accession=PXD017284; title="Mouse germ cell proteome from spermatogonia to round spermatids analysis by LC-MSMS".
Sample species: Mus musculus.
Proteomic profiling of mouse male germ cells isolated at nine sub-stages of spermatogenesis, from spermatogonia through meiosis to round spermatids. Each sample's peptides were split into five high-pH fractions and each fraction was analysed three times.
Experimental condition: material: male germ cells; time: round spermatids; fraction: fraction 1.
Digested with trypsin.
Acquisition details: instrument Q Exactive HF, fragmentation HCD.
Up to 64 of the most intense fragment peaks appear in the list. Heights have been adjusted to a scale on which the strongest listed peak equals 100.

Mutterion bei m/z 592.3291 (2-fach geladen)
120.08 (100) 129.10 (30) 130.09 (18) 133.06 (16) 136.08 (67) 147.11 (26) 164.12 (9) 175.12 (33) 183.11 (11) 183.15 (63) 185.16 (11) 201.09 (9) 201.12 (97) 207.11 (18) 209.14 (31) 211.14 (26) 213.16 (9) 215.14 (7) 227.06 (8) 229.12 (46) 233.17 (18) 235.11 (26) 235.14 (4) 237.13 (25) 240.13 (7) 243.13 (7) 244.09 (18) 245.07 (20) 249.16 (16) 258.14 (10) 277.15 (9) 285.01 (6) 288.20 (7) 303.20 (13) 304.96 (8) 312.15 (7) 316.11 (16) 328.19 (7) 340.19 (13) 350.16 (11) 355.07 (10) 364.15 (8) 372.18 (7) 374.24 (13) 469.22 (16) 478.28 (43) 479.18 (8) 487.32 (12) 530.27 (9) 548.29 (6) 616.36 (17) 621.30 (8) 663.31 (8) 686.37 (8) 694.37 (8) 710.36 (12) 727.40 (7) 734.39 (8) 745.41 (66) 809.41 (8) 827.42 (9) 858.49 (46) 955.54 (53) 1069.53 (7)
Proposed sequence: VEPLEELAGVK
Chance of being right: 99%
Mass error: -5.0 ppm | Explained intensity: 40% | Protein's organism: Mus musculus | Order not fixed by the main ion series: V1-E2, G9-V10
Annotated peaks:
y1 +K 147.11
y3 +GV 303.20
y4 +A 374.24
y5 +L 487.32
y6 +E 616.36
y7 +E 745.41
y8 +L 858.49
y9 +P 955.54
y9²⁺ 478.28
b2 +VE 229.12
y1-H2O 129.10
y1-NH3 130.09
y7-H2O 727.40
a2 201.12
internal-EPL 340.19
internal-LEE 372.18